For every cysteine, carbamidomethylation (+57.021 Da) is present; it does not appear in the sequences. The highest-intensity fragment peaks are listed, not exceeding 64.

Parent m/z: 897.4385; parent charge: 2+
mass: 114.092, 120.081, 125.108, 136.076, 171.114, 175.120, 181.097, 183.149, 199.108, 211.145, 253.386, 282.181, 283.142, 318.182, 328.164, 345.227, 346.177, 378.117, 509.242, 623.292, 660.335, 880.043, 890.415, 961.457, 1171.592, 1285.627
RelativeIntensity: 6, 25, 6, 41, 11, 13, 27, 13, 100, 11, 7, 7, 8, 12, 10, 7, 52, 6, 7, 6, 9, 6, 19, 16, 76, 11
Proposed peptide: (+42.01)-VGFYNPLATEGEEGLR
Confidence: 85%
Also possible: anything else, 15%
PTMs: acetylation on the N-terminus
Calculated monoisotopic mass: 1792.8632 Da
Precursor mass error: -0.4 ppm
Matched intensity: 94%
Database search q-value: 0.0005
From protein: Small ribosomal subunit protein bS16 (rpsP, Q0KD81)
Residues: 36-51
Residues whose order the peaks leave open: V1-G2, P6-L7, T9-E10, G11-E13, G14-L15
Peak labels: y1+ 175.120, y3+ 345.227, y6+ 660.335, y8+ 890.415, y9+ 961.457, y11+ 1171.592, y12+ 1285.627, b2+ 199.108, b3+ 346.177, b4+ 509.242, b5+ 623.292, b2-H2O+ 181.097, b3-H2O+ 328.164, a1+ 114.092, a2+ 171.114, a3+ 318.182, int(PL-CO) 183.149, int(PL) 211.145, int(PLA) 282.181, Imm-F 120.081, Imm-Y 136.076

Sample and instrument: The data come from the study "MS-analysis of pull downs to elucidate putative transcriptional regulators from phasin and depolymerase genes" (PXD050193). Species: Cupriavidus necator H16. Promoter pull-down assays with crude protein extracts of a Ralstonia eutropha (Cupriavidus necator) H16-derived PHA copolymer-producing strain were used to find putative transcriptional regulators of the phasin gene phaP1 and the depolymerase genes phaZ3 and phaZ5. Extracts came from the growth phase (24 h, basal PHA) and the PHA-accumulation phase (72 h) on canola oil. The sample: strain: Re2058/pCB113 (derived from H16); material: promoter pull-down eluate from crude protein extract; medium: mineral salts medium with canola oil and urea; treatment: promoter DNA pull-down. The digesting enzyme was trypsin. Mass spectrometer used: Q Exactive HF. The software merged each recognised isotope cluster into one peak at charge 1.